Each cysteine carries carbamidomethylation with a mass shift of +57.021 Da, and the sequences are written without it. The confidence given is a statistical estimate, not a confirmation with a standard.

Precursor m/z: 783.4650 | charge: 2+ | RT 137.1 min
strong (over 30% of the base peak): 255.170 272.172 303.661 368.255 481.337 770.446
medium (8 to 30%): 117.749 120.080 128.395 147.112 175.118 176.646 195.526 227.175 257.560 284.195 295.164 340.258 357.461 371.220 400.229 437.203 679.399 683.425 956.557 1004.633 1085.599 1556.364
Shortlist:
- [Formyl]-LLLLESVSGLLQPR (probable)
Modifications: formylation on the N-terminus
Calculated monoisotopic mass: 1564.9188 Da
Precursor error: -2.2 ppm
Explained intensity: 63%
Bonds covered: 9 of 13
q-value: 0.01
Protein match: Proline-, glutamic acid- and leucine-rich protein 1 (PELP1, Q8IZL8)
Measured neutral mass: 1564.915 Da
Residues whose order the peaks leave open: L1-L2, S6-V7, G9-L11
Matched peaks: 175.12 [y1], 227.18 [a2], 255.17 [b2], 272.17 [y2], 284.20 [int GLL], 340.26 [a3], 368.26 [b3], 400.23 [y3], 481.34 [b4], 679.40 [b6-H2O], 683.43 [y6], 770.45 [y7], 956.56 [y9], 1085.60 [y10]

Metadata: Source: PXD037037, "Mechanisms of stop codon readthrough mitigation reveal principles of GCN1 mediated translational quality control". The study's record names Caenorhabditis elegans and Homo sapiens. Digestion protease: trypsin. Acquired on Q Exactive HF with HCD.